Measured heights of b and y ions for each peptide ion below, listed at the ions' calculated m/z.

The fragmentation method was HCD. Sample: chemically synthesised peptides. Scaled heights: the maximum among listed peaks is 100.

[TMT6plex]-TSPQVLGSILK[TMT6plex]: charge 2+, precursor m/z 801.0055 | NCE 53
{331.2179, 100} [b1] {376.2757, 53} [y1] {418.2499, 79} [b2] {489.3598, 24} [y2]
{515.3027, 3} [b3] {602.4438, 4} [y3] {643.3613, 59} [b4] {689.4759, 2} [y4]
{742.4297, 13} [b5] {746.4974, 7} [y5] {855.5137, 4} [b6] {859.5814, 4} [y6]
{912.5352, 3} [b7] {999.5672, 2} [b8]

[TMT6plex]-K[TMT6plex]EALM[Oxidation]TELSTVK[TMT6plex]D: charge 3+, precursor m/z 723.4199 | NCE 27
{358.7390, 13} [b2++] {394.2575, 13} [b3++] {450.7996, 27} [b4++] {491.3027, 47} [y2]
{524.3173, 40} [b5++] {574.8411, 20} [b6++] {590.3711, 27} [y3] {639.3624, 100} [b7++]
{691.4188, 47} [y4] {695.9044, 100} [b8++] {739.4205, 40} [b9++] {778.4508, 80} [y5]
{789.9443, 13} [b10++] {839.4785, 7} [b11++] {891.5349, 33} [y6] {1020.5775, 13} [y7]
{1121.6251, 13} [y8]

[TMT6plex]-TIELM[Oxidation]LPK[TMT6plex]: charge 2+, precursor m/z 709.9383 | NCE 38
{331.2179, 29} [b1] {376.2757, 23} [y1] {444.3019, 17} [b2] {473.3285, 100} [y2]
{573.3445, 40} [b3] {586.4125, 16} [y3] {686.4286, 26} [b4] {733.4479, 3} [y4]
{833.4640, 11} [b5] {846.5320, 4} [y5] {946.5481, 6} [b6] {975.5746, 2} [y6]
{1043.6008, 2} [b7] {1088.6587, 1} [y7]

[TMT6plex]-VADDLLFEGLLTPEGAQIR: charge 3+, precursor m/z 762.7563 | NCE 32
{175.1190, 7} [y1] {288.2030, 2} [y2] {329.2386, 2} [b1] {385.7114, 17} [y7++]
{400.2757, 2} [b2] {416.2616, 2} [y3] {436.2352, 5} [y8++] {487.2987, 1} [y4]
{515.3027, 3} [b3] {544.3202, 15} [y5] {630.3297, 14} [b4] {743.4137, 41} [b5]
{770.4155, 100} [y7] {856.4977, 100} [b6] {871.4632, 59} [y8] {984.5472, 34} [y9]
{1003.5662, 16} [b7] {1097.6313, 5} [y10] {1132.6088, 10} [b8] {1154.6528, 12} [y11]
{1189.6302, 40} [b9] {1283.6954, 4} [y12] {1302.7142, 10} [b10] {1415.7983, 2} [b11]
{1430.7638, 2} [y13]

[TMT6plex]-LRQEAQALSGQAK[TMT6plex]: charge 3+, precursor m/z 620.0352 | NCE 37
{224.1601, 1} [y2++] {250.1813, 4} [b2++] {288.1894, 1} [y3++] {314.2106, 3} [b3++]
{343.2543, 3} [b1] {376.2757, 43} [y1] {378.7319, 18} [b4++] {414.2505, 11} [b5++]
{447.3128, 55} [y2] {478.2798, 100} [b6++] {513.7983, 80} [b7++] {570.3403, 35} [b8++]
{575.3714, 14} [y3] {613.8564, 18} [b9++] {627.4139, 1} [b3] {632.3929, 46} [y4]
{642.3671, 9} [b10++] {706.3964, 12} [b11++] {719.4249, 72} [y5] {741.9149, 4} [b12++]
{756.4565, 6} [b4] {758.4257, 2} [y12++] {827.4937, 8} [b5] {832.5090, 15} [y6]
{903.5461, 8} [y7] {955.5522, 11} [b6] {1026.5894, 16} [b7] {1031.6046, 2} [y8]
{1102.6418, 2} [y9] {1139.6735, 5} [b8] {1226.7054, 2} [b9] {1283.7269, 3} [b10]
{1411.7855, 1} [b11]

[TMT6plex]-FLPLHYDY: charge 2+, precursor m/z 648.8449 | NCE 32
{182.0812, 2} [y1] {297.1081, 3} [y2] {377.2386, 6} [b1] {419.2628, 42} [b5++]
{460.1714, 2} [y3] {490.3227, 24} [b2] {500.7945, 9} [b6++] {558.3080, 41} [b7++]
{587.3754, 6} [b3] {597.2303, 7} [y4] {700.4595, 100} [b4] {807.3672, 3} [y6]
{837.5184, 10} [b5]

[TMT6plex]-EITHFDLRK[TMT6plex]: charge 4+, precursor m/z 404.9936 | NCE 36
{266.6920, 2} [y2++] {323.2341, 100} [y3++] {348.8766, 4} [y6+++] {355.7054, 8} [b4++]
{359.2128, 50} [b1] {376.2757, 16} [y1] {380.7476, 6} [y4++] {414.5662, 1} [b8+++]
{454.2818, 26} [y5++] {472.2969, 35} [b2] {486.7531, 14} [b6++] {522.8112, 20} [y6++]
{573.3445, 41} [b3] {629.8771, 2} [y8++] {645.4609, 2} [y3] {710.4034, 3} [b4]

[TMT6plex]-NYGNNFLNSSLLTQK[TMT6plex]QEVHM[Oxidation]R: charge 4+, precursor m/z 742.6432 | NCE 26
{507.2765, 6} [b2] {639.3456, 12} [y14+++] {650.8533, 12} [y8++] {677.0402, 6} [y15+++]
{678.3409, 19} [b4] {701.3771, 38} [y9++] {757.9192, 44} [y10++] {792.3838, 75} [b5]
{814.4612, 25} [y11++] {857.9772, 31} [y12++] {901.4932, 38} [y13++] {939.4522, 50} [b6]
{958.5147, 100} [y14++] {1015.0567, 31} [y15++] {1052.5363, 12} [b7]

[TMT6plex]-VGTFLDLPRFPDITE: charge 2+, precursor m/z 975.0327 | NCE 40
{148.0604, 3} [y1] {249.1081, 7} [y2] {329.2386, 33} [b1] {362.1922, 1} [y3]
{386.2601, 19} [b2] {487.3078, 26} [b3] {574.2719, 11} [y5] {614.8662, 10} [b9++]
{634.3762, 27} [b4] {688.4004, 1} [b10++] {721.3403, 5} [y6] {747.4603, 13} [b5]
{794.4402, 23} [b12++] {862.4872, 100} [b6] {877.4414, 4} [y7] {974.4942, 18} [y8]
{975.5712, 26} [b7] {1072.6240, 2} [b8] {1087.5782, 54} [y9] {1202.6052, 4} [y10]
{1315.6892, 3} [y11] {1462.7577, 3} [y12] {1563.8053, 2} [y13] {1620.8268, 6} [y14]

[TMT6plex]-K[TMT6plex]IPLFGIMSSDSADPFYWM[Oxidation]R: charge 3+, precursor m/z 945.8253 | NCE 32
{175.1190, 8} [y1] {294.2177, 8} [b1++] {322.1544, 4} [y2] {350.7597, 26} [b2++]
{399.2861, 4} [b3++] {455.8281, 38} [b4++] {458.2127, 5} [y6++] {508.2337, 6} [y3]
{529.3624, 36} [b5++] {557.8730, 100} [b6++] {587.4281, 18} [b1] {614.4151, 98} [b7++]
{671.2970, 4} [y4] {679.9354, 47} [b8++] {700.5121, 25} [b2] {723.4514, 25} [b9++]
{766.9674, 7} [b10++] {824.4808, 34} [b11++] {867.9969, 14} [b12++] {903.5154, 9} [b13++]
{910.6490, 7} [b4] {915.4182, 56} [y6] {961.0289, 54} [b14++] {1009.5553, 2} [b15++]
{1030.4451, 5} [y7] {1057.7174, 6} [b5] {1083.0895, 4} [b16++] {1101.4822, 3} [y8]
{1114.7389, 8} [b6] {1188.5143, 6} [y9] {1227.8229, 7} [b7] {1477.6052, 3} [y12]

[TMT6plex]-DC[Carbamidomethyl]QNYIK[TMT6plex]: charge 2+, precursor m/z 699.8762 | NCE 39
{345.1971, 54} [b1] {376.2757, 100} [y1] {489.3598, 40} [y2] {505.2278, 22} [b2]
{633.2864, 27} [b3] {652.4232, 30} [y3] {747.3293, 61} [b4] {766.4661, 18} [y4]
{894.5247, 10} [y5] {910.3926, 56} [b5] {1023.4767, 34} [b6] {1054.5553, 24} [y6]

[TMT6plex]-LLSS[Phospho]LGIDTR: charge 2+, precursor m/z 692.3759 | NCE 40
{175.1190, 13} [y1] {276.1666, 100} [y2] {343.2543, 23} [b1] {391.1936, 2} [y3]
{456.3383, 16} [b2] {543.3704, 5} [b3] {561.2991, 2} [y5] {674.3832, 4} [y6]

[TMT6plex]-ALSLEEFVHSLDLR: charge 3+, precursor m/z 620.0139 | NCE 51
{175.1190, 51} [y1] {288.2030, 71} [y2] {301.2073, 57} [b1] {370.7061, 2} [y6++]
{403.2299, 5} [y3] {414.2914, 50} [b2] {501.3234, 100} [b3] {516.3140, 6} [y4]
{603.3461, 24} [y5] {614.4075, 39} [b4] {740.4050, 11} [y6] {743.4501, 54} [b5]
{839.4734, 3} [y7] {872.4927, 24} [b6] {1019.5611, 2} [b7]